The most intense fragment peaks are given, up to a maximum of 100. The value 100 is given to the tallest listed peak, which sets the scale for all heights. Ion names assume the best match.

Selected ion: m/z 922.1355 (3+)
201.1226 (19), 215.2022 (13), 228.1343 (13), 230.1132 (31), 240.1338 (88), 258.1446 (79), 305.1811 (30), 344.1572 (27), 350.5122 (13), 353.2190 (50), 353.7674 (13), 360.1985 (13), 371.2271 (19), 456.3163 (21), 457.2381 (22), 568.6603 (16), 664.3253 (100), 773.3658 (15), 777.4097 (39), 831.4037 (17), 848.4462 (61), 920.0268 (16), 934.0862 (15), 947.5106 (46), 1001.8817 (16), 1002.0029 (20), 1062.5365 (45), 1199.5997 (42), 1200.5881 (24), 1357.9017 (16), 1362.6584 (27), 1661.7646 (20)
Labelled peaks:
ion	m/z
internal LS	201.1226
internal NL	228.1343
internal TQ	230.1132
b3-H2O	240.1338
b3	258.1446
y3	305.1811
internal TQN	344.1572
b4-H2O	353.2190
b4	371.2271
internal LTQN	457.2381
y7	664.3253
y8	777.4097
y16 2+	831.4037
y9	848.4462
y10	947.5106
y11	1062.5365
y12	1199.5997
y13	1362.6584
y16	1661.7646
Best candidate: GLSLLTQNLYNANYHDVAIGSSQGTK
Confidence in the match: highly likely, 90%
Modified residues: none
Elemental formula: C120H190N34O41
Explained intensity: 79%
Bonds covered: 11 of 25
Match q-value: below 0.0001
Protein: Uncharacterized protein (CT0828, Q8KE62)
Location: 130-155
Species: Chlorobaculum tepidum
Residues whose order the peaks leave open: G1-S3, L5-Y10, N11-N13, G20-Q23, G24-K26

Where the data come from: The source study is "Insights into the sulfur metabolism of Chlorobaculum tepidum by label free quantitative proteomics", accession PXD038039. organism=Chlorobaculum tepidum TLS. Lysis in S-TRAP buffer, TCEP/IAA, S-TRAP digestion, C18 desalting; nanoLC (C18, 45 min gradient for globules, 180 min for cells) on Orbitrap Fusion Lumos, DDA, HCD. Sample conditions: material: whole cell lysate; time: 20 hours post incubation. The peptides come from proteins digested with trypsin. Fragmentation method: HCD.